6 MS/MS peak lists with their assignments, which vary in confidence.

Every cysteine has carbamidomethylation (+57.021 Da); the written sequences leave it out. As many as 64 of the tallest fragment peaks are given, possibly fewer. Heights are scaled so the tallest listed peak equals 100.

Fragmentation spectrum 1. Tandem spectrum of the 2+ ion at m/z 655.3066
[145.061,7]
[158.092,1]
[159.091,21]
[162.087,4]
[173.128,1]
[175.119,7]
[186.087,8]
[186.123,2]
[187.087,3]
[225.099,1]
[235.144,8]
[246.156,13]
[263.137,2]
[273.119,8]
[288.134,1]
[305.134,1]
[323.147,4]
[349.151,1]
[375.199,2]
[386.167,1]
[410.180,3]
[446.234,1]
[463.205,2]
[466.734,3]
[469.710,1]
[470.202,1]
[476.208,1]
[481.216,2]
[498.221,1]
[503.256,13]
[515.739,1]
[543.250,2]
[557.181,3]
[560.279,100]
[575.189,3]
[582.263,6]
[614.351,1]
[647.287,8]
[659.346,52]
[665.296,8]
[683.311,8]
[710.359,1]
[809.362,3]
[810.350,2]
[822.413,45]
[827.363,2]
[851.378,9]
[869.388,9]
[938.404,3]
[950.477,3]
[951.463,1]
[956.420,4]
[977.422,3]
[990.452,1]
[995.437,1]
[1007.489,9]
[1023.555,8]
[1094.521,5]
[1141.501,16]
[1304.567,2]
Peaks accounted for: none made
Peptide: no confident match

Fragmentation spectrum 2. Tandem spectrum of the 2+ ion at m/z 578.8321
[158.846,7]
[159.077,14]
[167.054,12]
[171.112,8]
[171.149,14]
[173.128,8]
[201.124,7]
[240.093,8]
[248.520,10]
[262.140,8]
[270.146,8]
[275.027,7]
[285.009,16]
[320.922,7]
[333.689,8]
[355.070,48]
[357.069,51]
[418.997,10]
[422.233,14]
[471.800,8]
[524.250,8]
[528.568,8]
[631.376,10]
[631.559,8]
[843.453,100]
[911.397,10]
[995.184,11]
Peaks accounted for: 173.128 a2, 201.124 b2, 422.233 y7(2+), 631.376 y5, 843.453 y7
Peptide: LSIPDTEILR
ID confidence: weak, 60%

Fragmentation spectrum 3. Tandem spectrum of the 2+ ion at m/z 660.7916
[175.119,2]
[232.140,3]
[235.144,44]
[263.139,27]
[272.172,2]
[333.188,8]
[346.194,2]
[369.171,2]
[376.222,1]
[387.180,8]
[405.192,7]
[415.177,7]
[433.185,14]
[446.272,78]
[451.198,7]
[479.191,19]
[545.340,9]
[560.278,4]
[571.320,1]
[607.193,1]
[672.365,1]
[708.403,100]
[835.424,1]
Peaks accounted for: none made
Peptide: no reliable match

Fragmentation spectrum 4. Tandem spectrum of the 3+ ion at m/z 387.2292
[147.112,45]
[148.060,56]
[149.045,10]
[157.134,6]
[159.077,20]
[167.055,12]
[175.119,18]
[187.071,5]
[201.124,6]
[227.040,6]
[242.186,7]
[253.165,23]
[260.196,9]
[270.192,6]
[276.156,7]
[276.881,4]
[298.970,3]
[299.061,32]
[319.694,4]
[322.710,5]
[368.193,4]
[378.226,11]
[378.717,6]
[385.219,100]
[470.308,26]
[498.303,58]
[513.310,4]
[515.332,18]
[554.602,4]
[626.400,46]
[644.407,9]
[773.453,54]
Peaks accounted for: none made
Peptide: not identified

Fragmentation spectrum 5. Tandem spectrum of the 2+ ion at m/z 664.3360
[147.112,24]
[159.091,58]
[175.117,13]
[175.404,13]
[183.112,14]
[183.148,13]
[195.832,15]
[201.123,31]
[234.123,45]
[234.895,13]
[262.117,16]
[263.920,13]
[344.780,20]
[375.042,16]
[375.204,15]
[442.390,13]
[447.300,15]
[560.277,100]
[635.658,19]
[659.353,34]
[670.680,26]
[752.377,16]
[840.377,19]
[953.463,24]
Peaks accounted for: 175.117 y1, 234.123 a2, 262.117 b2, 375.204 b3, 840.377 y8, 953.463 y9
Peptide: NFIIEYGTGSAR
ID confidence: moderate, 80%

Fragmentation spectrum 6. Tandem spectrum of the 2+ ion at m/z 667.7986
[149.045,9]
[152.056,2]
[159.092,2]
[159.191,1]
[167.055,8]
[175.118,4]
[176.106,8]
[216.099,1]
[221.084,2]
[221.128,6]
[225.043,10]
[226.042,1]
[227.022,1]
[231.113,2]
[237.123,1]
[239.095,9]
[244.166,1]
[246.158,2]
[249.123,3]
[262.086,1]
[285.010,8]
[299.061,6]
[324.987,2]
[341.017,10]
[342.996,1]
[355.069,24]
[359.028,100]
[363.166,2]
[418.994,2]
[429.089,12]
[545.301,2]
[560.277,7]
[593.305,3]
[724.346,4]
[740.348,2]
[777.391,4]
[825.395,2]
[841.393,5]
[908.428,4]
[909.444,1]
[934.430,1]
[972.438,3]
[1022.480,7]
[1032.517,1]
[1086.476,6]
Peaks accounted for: 175.118 y1, 221.128 a2, 231.113 b2-H2O, 249.123 b2, 363.166 b3, 593.305 y5, 724.346 y6, 825.395 y7, 908.428 y8-CH4SO, 972.438 y8, 1022.480 y9-CH4SO, 1086.476 y9
Peptide: FTNM[+15.9949]TMSTMVR
ID confidence: moderate, 70%
Other candidates: FTNMTM[+15.9949]STMVR - very weak, 20%
The peaks do not settle the modification site.
Protein: Serine/threonine-protein phosphatase Pgam5, mitochondrial (pgam-5, Q09422)
Residues: 136-146

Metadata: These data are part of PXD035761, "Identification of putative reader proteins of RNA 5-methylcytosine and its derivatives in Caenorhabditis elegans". This sample is of Caenorhabditis elegans origin. RNA pulldown study to find proteins that read 5-methylcytosine (m5C) and its oxidised derivatives (hm5C, hm5Cm, f5C) in C. elegans. Biotinylated RNA baits carrying modified cytosines in single-strand, double-strand and loop contexts were incubated with whole-worm lysates from gravid adults, with beads-only and unmodified-C baits as controls, in biological triplicate. Whole-worm lysate pulldown with biotinylated modified RNA baits; TCEP reduction, iodoacetamide alkylation, Lys-C/trypsin digestion, C18 desalting; nano RP-LC (50 cm EASY-Spray C18, 4 h gradient) on Q Exactive, DDA top-15 HCD; MaxQuant, iBAQ. Enzymatic digestion was performed using trypsin. Instrument: Q Exactive. The software merged each recognised isotope cluster into one peak at charge 1.